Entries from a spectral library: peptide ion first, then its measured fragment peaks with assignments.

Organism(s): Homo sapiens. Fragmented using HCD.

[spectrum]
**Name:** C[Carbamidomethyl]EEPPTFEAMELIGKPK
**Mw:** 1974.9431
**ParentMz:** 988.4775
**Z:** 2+
m/z  intensidad %  asignación
127.087  10
129.102  38  y1-H2O
133.043  21  a1
136.076  13
138.055  9
147.113  17  y1
159.092  16
171.113  13  int. IG
175.119  22
186.124  32  int. GK
199.054  11
199.072  12
199.108  11  int. PT
215.114  10
226.119  20
226.155  18  y2-H2O
243.134  12  int. EL
244.165  86  y2
255.146  11
262.086  57  a2
272.173  9
290.080  81  b2
296.162  13  int. PPT
325.187  13
340.162  10
372.261  12  y3
385.188  14
389.148  10
407.158  10
419.122  45  b3
429.281  24  y4
443.229  17  int. PPTF
454.267  10
458.188  10
516.178  11  b4
542.371  11  y5
546.261  11
558.300  9  y10(2+)
572.269  19  int. PPTFE
643.314  12
655.456  10  y6
730.895  20  y13(2+)
770.424  10  y14-H2O(2+)
779.420  100  y14(2+)
806.347  13
830.420  19
903.392  21
915.543  13  y8
919.432  13
945.448  24
971.433  11
986.583  10  y9
1016.474  41
1019.496  11
1062.589  11
1101.570  12
1115.609  19  y10
1129.559  32
1157.559  10
1262.700  13  y11
1314.675  23
1363.754  10  y12
1460.780  36  y13
1557.835  45  y14
Estimated confidence: confident

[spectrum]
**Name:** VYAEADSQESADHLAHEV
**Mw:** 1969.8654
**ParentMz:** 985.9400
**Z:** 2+
m/z  intensidad %  asignación
136.076  68  Y immonium
173.092  12  int. AE-CO
175.119  6
201.087  37  int. AE
207.113  10  int. YA-CO
209.103  10  int. AH
229.119  9  y2-H2O
235.108  24  int. YA
235.144  91  a2
263.139  100  b2
267.109  10  int. HE
272.124  19  int. AEA
298.103  8
322.188  8  int. HLA
334.176  45  b3
338.147  7  int. AHE
364.150  26  int. YAE
384.188  27  y3
387.151  14  int. AEAD
435.188  18  int. YAEA
435.224  8  a4
455.224  16  y4
463.219  16  b4
514.217  6
537.304  26
550.216  6
568.309  11  y5
588.291  7
595.285  8
653.294  7  y12-NH3(2+)
705.367  28  y6
724.331  6
730.367  6
819.861  5
820.396  11  y7
861.393  7
870.327  7
891.434  9  y8
936.414  6  y17(2+)
939.415  9
941.370  6
969.468  12
978.466  27  y9
983.420  7
1054.443  11
1089.496  9  y10-H2O
1107.507  18  y10
1125.484  8
1191.517  6
1218.540  8  y11-NH3
1235.567  10  y11
1254.542  6
1320.560  6
1322.593  23  y12
1325.581  8
1419.636  6
1437.625  23  y13
1508.662  24  y14
1510.691  7
1587.719  5
1619.706  6  y15-H2O
1637.711  10  y15
1690.763  5
1708.746  15  y16
Estimated confidence: confident